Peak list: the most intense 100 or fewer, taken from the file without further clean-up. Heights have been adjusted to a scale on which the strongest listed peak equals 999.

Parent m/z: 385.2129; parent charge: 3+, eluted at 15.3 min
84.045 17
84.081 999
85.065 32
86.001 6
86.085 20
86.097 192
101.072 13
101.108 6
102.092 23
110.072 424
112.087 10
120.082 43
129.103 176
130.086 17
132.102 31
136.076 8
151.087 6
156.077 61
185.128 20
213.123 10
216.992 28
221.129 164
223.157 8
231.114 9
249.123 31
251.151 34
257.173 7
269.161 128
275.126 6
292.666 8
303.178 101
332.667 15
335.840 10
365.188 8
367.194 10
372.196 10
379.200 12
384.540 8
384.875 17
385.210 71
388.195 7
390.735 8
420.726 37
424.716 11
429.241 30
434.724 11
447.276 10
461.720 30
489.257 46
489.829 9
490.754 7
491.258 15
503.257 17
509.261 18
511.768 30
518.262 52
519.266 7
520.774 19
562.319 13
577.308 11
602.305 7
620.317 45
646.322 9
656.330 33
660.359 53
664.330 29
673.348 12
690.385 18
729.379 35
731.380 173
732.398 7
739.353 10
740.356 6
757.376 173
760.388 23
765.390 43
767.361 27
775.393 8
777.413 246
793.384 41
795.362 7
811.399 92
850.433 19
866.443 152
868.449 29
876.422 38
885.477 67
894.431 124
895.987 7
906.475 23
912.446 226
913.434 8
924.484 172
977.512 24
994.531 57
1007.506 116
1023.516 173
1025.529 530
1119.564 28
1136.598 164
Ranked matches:
  KTFSQRHHL [secure]
PTMs: none
Calculated monoisotopic mass: 1152.6152 Da
Backbone bonds with an ion: 7 of 8
Species: Homo sapiens
Observed mass: 1152.617 Da
Order taken from the database: R6-H7
Assigned peaks:
m/z 84.045: imm(Q-NH3)
m/z 84.081: imm(K-NH3)
m/z 86.097: imm(L/I)
m/z 101.072: imm(Q)
m/z 101.108: a1
m/z 110.072: imm(H)
m/z 112.087: imm(R-NH3)
m/z 120.082: imm(F)
m/z 132.102: y1
m/z 213.123: b2-NH3
m/z 251.151: y2-H2O
m/z 269.161: y2
m/z 434.724: b7-NH3 2+
m/z 503.257: b8-NH3 2+
m/z 509.261: internal SQRH
m/z 511.768: b8 2+
m/z 519.266: internal FSQR
m/z 562.319: y4
m/z 673.348: y5-NH3
m/z 690.385: y5
m/z 731.380: b6-NH3
m/z 760.388: y6-NH3
m/z 777.413: y6
m/z 868.449: b7-NH3
m/z 885.477: b7
m/z 906.475: y7-H2O
m/z 924.484: y7
m/z 1025.529: y8

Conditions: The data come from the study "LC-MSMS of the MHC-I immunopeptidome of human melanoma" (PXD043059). Species sampled: Homo sapiens. Experimental condition: extract: MHC class I immunoprecipitated peptides. Protease digestion: not performed. The instrument was orbitrap.